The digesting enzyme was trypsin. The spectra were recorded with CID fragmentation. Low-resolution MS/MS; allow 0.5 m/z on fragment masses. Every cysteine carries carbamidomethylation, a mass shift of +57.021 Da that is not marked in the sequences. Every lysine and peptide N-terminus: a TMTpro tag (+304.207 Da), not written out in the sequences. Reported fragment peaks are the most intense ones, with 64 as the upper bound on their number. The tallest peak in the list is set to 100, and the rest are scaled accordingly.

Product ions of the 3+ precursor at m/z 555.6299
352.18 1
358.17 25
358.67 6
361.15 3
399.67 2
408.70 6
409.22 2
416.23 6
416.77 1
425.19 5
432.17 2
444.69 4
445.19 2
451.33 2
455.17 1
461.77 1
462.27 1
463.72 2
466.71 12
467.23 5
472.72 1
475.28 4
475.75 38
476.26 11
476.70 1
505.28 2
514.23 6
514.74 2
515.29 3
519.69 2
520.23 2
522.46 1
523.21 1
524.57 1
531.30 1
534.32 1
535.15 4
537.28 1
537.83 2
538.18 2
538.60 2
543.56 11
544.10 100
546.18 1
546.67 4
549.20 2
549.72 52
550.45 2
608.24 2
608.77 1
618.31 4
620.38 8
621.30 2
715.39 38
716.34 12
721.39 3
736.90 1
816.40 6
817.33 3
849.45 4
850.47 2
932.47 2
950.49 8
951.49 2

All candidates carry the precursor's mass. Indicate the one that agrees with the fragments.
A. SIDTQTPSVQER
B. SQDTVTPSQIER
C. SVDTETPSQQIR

A. Matched fragment ions of the b and y series: 14 for A, 3 for B and 2 for C.

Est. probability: 0.99
Fragment ions: 432.17 -> y3+, 618.31 -> y5+, 715.39 -> y6+, 358.17 -> y6++, 816.40 -> y7+, 408.70 -> y7++, 620.38 -> b3+, 721.39 -> b4+, 849.45 -> b5+, 950.49 -> b6+, 475.75 -> b6++, 466.71 -> b6-H2O++, 549.72 -> precursor-H2O+++, 621.30 -> b3+ M+1, 716.34 -> y6+ M+1, 817.33 -> y7+ M+1, 850.47 -> b5+ M+1, 951.49 -> b6+ M+1